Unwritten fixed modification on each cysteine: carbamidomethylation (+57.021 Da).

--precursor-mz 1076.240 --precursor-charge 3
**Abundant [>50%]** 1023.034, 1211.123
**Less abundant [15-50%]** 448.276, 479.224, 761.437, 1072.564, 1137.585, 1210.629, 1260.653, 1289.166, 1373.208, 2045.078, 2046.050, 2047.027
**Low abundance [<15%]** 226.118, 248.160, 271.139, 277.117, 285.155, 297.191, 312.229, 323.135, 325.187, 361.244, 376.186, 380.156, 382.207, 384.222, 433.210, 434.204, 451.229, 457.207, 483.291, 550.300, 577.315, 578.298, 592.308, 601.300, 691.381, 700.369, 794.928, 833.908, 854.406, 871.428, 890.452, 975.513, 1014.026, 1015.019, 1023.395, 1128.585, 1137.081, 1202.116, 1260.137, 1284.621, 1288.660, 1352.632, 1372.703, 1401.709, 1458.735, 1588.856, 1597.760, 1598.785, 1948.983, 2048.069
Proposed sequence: IVVNGPAGVFEVPPFDEGTRGLVDAIESLTK
ID confidence: 90%
Modified residues: none | Chemical formula: C146H232N36O46 | Monoisotopic mass: 3225.6921 Da | Intensity explained: 63% | Bonds covered: 14 of 30 | Protein: Phosphoglycerate kinase (PTTT1_LOCUS21198, A0A8J9S5R0) | Residues: 352-382 | Protein's organism: Phaeodactylum tricornutum | Measured neutral mass: 3225.698 Da
What each peak is:
- 226.118: internal GPA
- 248.160: y(2)
- 271.139: internal VNG
- 277.117: internal FE
- 312.229: b(3)
- 325.187: internal PAGV
- 361.244: y(3)
- 376.186: internal VFE
- 433.210: internal GVFE
- 448.276: y(4)
- 457.207: internal PPFD
- 483.291: b(5)
- 577.315: y(5)
- 601.300: internal PAGVFE
- 691.381: b(8)-NH3
- 761.437: y(7)
- 794.928: y(15)++
- 1014.026: y(19)-H2O++
- 1023.034: y(19)++
- 1072.564: y(20)++
- 1128.585: y(21)-NH3++
- 1137.081: y(21)++
- 1137.585: y(21)++ iso1
- 1202.116: y(22)-NH3++
- 1210.629: y(22)++
- 1211.123: y(22)++ iso1
- 1260.137: y(23)++
- 1260.653: b(25)-NH3++
- 1288.660: y(24)++
- 1372.703: y(26)++
- 1373.208: y(26)++ iso1
- 1588.856: y(15)
- 2045.078: y(19)

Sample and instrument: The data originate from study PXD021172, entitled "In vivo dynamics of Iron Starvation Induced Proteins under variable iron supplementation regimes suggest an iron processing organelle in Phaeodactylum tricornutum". Derived from Phaeodactylum tricornutum. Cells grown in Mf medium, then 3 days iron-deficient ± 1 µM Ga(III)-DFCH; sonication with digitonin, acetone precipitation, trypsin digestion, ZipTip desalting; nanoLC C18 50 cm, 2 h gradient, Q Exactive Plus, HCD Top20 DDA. Sample details: material: cells. Proteins were subjected to digestion with trypsin. Source instrument: Q Exactive Plus.